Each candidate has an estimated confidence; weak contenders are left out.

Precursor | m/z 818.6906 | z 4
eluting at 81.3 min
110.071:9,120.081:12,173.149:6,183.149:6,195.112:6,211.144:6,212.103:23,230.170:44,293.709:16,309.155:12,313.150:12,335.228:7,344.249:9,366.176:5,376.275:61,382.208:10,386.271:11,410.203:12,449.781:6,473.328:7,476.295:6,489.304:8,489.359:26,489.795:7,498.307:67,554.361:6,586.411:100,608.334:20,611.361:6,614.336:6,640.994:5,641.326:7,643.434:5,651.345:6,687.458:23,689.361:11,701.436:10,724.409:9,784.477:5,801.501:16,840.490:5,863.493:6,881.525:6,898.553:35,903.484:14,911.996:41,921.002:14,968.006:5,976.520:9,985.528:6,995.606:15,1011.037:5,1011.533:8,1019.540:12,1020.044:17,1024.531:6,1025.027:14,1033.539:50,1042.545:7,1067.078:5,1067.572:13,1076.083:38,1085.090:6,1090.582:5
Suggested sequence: (+229.16)-RVS(+79.97)FGGHLRPELFDENLPPNTPLK(+229.16)
Confidence in the match: almost certain
Could also be: none
Modifications: a TMT 6/10/11-plex tag on the N-terminus, phosphorylation on S3 and a TMT 6/10/11-plex tag on K24 | Molecular formula: C140[13C]8H234N37[15N]2O42P | Theoretical neutral mass: 3270.7320 Da | Error: +0.4 ppm | From protein: Proliferation marker protein Ki-67 (MKI67, P46013) | Protein's organism: Homo sapiens | Residues whose order the peaks leave open: V2-D14, E15-L17
What each peak is: [(110.071, "imm. H"), (120.081, "imm. F"), (183.149, "internal-LP-CO"), (195.112, "internal-PP"), (211.144, "internal-LP"), (212.103, "internal-PN"), (230.170, "tag ion"), (293.709, "y(3)++"), (309.155, "internal-PPN"), (313.150, "internal-PNT"), (335.228, "y(4)-H2O++"), (376.275, "y(1)"), (386.271, "b(1)"), (410.203, "internal-PPNT"), (449.781, "y(6)++"), (489.304, "y(7)-H2O++"), (489.359, "y(2)"), (489.795, "y(7)-NH3++"), (498.307, "y(7)++"), (554.361, "b(3)-H3PO4"), (586.411, "y(3)"), (611.361, "b(9)-H3PO4++"), (640.994, "b(14)+++"), (641.326, "b(14)+++ isotope"), (651.345, "b(9)-H2O++"), (687.458, "y(4)"), (724.409, "b(11)-H3PO4++"), (784.477, "y(5)-NH3"), (801.501, "y(5)"), (881.525, "y(6)-NH3"), (898.553, "y(6)"), (911.996, "b(14)-H3PO4++"), (976.520, "b(15)-H3PO4++"), (995.606, "y(7)"), (1033.539, "b(16)-H3PO4++")]

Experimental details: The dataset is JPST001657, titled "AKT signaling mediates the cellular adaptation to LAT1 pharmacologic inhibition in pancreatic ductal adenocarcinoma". Organism(s): Homo sapiens. Protein digestion was performed with trypsin. Spectrometer: Q Exactive.